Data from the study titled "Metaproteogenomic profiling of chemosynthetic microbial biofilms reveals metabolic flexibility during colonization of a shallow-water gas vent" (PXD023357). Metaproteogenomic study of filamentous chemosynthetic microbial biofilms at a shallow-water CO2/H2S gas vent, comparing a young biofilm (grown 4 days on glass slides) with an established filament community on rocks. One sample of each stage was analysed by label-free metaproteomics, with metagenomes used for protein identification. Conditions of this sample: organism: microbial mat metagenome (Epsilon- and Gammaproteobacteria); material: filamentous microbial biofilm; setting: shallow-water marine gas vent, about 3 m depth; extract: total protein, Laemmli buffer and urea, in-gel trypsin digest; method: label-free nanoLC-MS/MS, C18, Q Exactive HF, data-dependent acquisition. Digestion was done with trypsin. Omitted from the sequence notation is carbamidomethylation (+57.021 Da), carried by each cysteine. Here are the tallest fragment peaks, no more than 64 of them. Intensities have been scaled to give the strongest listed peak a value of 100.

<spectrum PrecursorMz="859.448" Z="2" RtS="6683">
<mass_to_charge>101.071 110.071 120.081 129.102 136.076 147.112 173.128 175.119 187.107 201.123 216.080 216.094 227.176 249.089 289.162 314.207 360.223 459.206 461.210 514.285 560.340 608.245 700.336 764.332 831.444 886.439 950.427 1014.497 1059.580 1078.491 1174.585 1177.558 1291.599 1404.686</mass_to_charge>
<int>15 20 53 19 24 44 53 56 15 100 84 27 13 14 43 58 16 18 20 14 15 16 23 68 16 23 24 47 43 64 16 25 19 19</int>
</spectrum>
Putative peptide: TVLLNVQSVGVM(+15.99)GDNR (almost certain, 99%)
Modifications: oxidation on M12 | Elemental formula: C71H124N22O25S | Calculated mass: 1716.8829 Da | Specificity: one end was not made by the enzyme | Order not fixed by the main ion series: T1-V2, S8-V9, G10-V11, G13-D14
Assigned peaks:
175.12  y1
289.16  y2
461.21  y4
608.25  y5
764.33  y7
950.43  y9
1078.49  y10
1177.56  y11
1291.60  y12
1404.69  y13
201.12  b2
314.21  b3
700.34  y7-CH4SO
886.44  y9-CH4SO
1014.50  y10-CH4SO
173.13  a2
187.11  internal SV
227.18  internal LL
101.07  immonium Q